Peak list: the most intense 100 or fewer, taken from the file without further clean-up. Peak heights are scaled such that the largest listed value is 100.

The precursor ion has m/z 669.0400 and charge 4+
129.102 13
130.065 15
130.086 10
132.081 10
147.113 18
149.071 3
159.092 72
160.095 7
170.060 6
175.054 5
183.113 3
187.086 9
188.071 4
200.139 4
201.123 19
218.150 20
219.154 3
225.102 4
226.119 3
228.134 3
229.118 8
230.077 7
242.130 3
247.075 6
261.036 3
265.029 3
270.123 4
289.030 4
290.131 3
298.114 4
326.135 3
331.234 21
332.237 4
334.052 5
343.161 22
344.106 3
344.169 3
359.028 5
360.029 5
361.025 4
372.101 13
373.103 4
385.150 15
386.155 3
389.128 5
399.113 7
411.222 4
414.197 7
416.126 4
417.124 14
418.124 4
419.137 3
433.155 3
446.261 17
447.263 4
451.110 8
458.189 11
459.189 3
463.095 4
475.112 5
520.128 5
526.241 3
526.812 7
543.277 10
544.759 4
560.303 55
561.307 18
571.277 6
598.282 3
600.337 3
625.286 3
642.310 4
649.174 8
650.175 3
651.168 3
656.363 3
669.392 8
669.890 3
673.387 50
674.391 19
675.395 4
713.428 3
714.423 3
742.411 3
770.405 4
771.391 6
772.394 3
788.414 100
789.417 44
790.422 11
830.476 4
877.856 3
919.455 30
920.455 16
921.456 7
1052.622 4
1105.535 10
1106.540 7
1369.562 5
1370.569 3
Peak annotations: y1-H2O+ at 129.102, y1-NH3+ at 130.086, y1+ at 147.113, immonium W at 159.092, immonium W isotope at 160.095, y2-H2O+ at 200.139, y2-NH3+ at 201.123, y2+ at 218.150, y2+ isotope at 219.154, int LN at 228.134, int DL at 229.118, int ND at 230.077, int MD at 247.075, y3+ at 331.234, y3+ isotope at 332.237, int DLN at 343.161, int NDLA at 414.197, int WMD at 433.155, y4+ at 446.261, y4+ isotope at 447.263, int DLND at 458.189, int DLND isotope at 459.189, y5-NH3+ at 543.277, y9-NH3++ at 544.759, y5+ at 560.303, y5+ isotope at 561.307, y6-NH3+ at 656.363, y6+ at 673.387, y6+ isotope at 674.391, y6+ 2nd isotope at 675.395, y7-H2O+ at 770.405, y7-NH3+ at 771.391, y7-NH3+ isotope at 772.394, y7+ at 788.414, y7+ isotope at 789.417, y7+ 2nd isotope at 790.422, y8+ at 919.455, y8+ isotope at 920.455, y8+ 2nd isotope at 921.456, y9+ at 1105.535, y9+ isotope at 1106.540
Rank 1: [+42.0106]-NFC[+57.0215]QEEC[+57.0215]LRC[+57.0215]EWMDLNDLAK - 90%
Molecular formula: C111H169N31O38S4
Calculated monoisotopic mass: 2672.1128 Da
Precursor mass error: +6.8 ppm
Cleavages seen: 9 of 19
Protein's organism: Homo sapiens

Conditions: The biological material was derived from Homo sapiens. The fragments were produced by HCD.